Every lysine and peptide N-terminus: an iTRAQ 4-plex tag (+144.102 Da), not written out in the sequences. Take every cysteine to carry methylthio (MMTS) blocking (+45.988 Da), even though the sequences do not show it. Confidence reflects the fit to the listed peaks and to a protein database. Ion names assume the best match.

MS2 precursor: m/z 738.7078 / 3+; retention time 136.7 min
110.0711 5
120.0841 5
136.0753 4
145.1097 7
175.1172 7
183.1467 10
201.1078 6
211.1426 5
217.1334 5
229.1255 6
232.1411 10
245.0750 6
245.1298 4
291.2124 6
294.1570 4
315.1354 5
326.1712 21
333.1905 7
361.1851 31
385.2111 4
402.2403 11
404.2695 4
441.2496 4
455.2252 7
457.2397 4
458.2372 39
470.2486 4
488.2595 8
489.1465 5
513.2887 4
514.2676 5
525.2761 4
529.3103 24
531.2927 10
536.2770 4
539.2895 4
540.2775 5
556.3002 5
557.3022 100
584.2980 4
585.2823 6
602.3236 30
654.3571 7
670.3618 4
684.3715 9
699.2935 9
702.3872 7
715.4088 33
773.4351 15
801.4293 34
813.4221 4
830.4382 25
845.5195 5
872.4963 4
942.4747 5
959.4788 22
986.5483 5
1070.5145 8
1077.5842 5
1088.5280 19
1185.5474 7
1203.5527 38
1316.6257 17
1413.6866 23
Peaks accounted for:
m/z 145.1097: whole tag
m/z 175.1172: y1
m/z 211.1426: int. PL
m/z 217.1334: int. PF-CO
m/z 232.1411: b1
m/z 245.0750: int. DE
m/z 245.1298: int. PF
m/z 326.1712: int. EPV
m/z 333.1905: a2
m/z 361.1851: b2
m/z 402.2403: y3
m/z 441.2496: int. PVPF
m/z 458.2372: b3
m/z 489.1465: int. DEED
m/z 514.2676: y4-NH3
m/z 529.3103: a4
m/z 531.2927: y4
m/z 539.2895: b4-H2O
m/z 557.3022: b4
m/z 602.3236: y5
m/z 654.3571: b5
m/z 715.4088: y6
m/z 773.4351: a6
m/z 801.4293: b6
m/z 813.4221: y7-NH3
m/z 830.4382: y7
m/z 959.4788: y8
m/z 1070.5145: y9-H2O
m/z 1088.5280: y9
m/z 1185.5474: y10-H2O
m/z 1203.5527: y10
m/z 1316.6257: y11
m/z 1413.6866: y12
Sequence: SEPVPFPLDEEDIAENLR
Reliability: 99%
Other possibilities: none in contention
Formula: C95[13C]3H152N23[15N]O34 | Theoretical neutral mass: 2213.0974 Da | Explained intensity: 78% | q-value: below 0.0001 | Taxon: Acidithiobacillus ferrooxidans | Stretches of unproven order: N16-L17

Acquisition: The sample derives from Acidithiobacillus ferrooxidans ATCC 53993. The sample: strain: ATCC 53993; material: cells; itraq mix: control (114), adapted to 100 mM CdSO4 (115), 60 min shock in 75 mM CdSO4 (116). The enzyme used for digestion was trypsin. The mass spectrometer was TripleTOF 5600.